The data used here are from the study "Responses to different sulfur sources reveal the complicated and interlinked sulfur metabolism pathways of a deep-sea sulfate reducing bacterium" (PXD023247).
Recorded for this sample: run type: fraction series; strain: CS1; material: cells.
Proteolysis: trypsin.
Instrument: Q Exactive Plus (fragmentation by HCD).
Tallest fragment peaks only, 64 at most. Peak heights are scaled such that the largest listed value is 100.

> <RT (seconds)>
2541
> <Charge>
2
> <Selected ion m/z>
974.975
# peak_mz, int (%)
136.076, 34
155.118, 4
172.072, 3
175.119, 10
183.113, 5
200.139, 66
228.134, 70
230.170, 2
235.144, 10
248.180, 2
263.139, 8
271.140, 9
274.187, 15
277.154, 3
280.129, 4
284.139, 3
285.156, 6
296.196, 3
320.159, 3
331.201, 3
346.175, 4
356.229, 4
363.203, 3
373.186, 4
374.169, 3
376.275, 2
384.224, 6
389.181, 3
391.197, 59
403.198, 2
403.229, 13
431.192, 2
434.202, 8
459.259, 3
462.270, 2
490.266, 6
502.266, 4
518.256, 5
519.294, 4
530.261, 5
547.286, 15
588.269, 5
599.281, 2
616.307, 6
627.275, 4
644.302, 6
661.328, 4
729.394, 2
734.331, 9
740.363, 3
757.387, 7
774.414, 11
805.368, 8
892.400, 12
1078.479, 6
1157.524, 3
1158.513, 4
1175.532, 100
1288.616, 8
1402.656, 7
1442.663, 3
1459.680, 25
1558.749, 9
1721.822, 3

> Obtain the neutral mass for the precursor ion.
1947.935 Da, calculated as (m/z − 1.00728) × 2.

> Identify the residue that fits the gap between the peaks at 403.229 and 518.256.
Measured gap 115.027 versus residue mass 115.027: a match to aspartate (D).

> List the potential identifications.
NIYVGNLPWSASEDEVR - very high

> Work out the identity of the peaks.
1175.532 y10, 228.134 b2, 200.139 a2, 391.197 b3, 136.076 imm Y, 1459.680 y13, 274.187 y2, 547.286 b5, 403.229 y3, 892.400 y8, 774.414 b7, 235.144 internal-YV-28, 175.119 y1, 1558.749 y14, 734.331 y6, 271.140 internal-VGN, 1288.616 y11, 263.139 internal-YV, 805.368 y7, 434.202 internal-YVGN, 757.387 b7-17, 1402.656 y12, 384.224 internal-VGNL, 644.302 b6-17, 285.156 internal-GNL, 1078.479 y9, 490.266 b4, 588.269 y10^2, 518.256 y4, 530.261 b5-17, 661.328 b6, 519.294 a5, 373.186 b3-18, 1158.513 y10-17, 1721.822 y15, 363.203 a3, 172.072 internal-GN, 1442.663 y13-17, 284.139 internal-PW, 374.169 b3-17, 1157.524 y10-18, 277.154 internal-IY, 320.159 internal-YVG, 462.270 a4

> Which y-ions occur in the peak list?
y1, y2, y3, y4, y6, y7, y8, y9, y10, y11, y12, y13, y14 and y15.

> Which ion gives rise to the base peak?
m/z 1175.532 is identified as y10, representing the last 10 residues (PWSASEDEVR), charge 1+.

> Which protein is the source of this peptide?
RNA-binding protein (DQK91_13565, A0A6P1ZFQ6), residues 4 to 20.

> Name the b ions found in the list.
b2, b3, b4, b5, b6 and b7.